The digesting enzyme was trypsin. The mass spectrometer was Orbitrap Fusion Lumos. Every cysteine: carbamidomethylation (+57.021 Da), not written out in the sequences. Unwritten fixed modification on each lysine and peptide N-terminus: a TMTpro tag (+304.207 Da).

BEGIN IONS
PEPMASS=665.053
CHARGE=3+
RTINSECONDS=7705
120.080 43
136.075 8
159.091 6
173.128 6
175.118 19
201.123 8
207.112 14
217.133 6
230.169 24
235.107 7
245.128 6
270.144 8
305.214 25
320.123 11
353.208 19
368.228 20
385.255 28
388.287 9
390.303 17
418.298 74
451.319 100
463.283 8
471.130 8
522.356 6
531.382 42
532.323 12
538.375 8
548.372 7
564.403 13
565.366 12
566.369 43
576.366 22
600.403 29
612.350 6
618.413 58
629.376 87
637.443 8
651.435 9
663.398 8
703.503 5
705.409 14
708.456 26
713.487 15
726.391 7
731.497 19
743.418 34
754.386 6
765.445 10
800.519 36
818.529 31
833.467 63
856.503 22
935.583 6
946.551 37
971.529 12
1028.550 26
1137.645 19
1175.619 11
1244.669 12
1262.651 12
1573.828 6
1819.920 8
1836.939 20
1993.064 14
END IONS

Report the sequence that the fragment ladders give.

The precursor's neutral mass is 1992.137 Da, given m/z 665.053 and charge 3+.

y ladder from the C-terminus, baseline water + proton = 19.018:
y1 175.118: +156.100 = R
y3 385.255: +210.137 = maybe L/I + P; order not shown
y4 532.323: +147.068 = F
y5 629.376: +97.053 = P
y6 743.418: +114.042 = N
y7 856.503: +113.085 = L/I
y8 971.529: +115.026 = D
y9 1028.550: +57.021 = G
y10 1175.619: +147.069 = F
y11 1262.651: +87.032 = S
Taking the last y ion from MH+ leaves 730.49 = a gap of unknown composition

Take a proton (1.007) as the start and read the b series from the N-terminus:
b1 418.298: +417.291 = L/I with the terminal +304.21
b2 531.382: +113.084 = L/I
b3 618.413: +87.031 = S
b4 731.497: +113.084 = L/I
b5 818.529: +87.032 = S
b 1137.645: +319.116 = a gap of unknown composition

Result: LLSLSFGDLNPF[210.137]R, incomplete where a mass is shown. Each L may be isoleucine.

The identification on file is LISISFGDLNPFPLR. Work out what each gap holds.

210.137 = PL (calculated 210.137)
Whole peptide: calculated 1992.137 Da, measured 1992.137.

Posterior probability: 99%
Ions assigned: 629.376: y5; 418.298: b1; 618.413: b3; 120.080: imm. F; 531.382: b2; 800.519: b5-H2O; 743.418: y6; 818.529: b5; 600.403: b3-H2O; 385.255: y3; 1028.550: y9; 305.214: cleaved tag; 856.503: y7; 368.228: y3-NH3; 175.118: y1; 731.497: b4; 1137.645: b8; 390.303: a1; 713.487: b4-H2O; 207.112: int. SF-CO; 1262.651: y11; 971.529: y8; 532.323: y4; 320.123: int. FGD; 1175.619: y10; 201.123: int. IS; 726.391: y6-NH3; 235.107: int. SF; 245.128: int. PF; 217.133: int. PF-CO; 612.350: y5-NH3; 173.128: int. IS-CO; 703.503: a4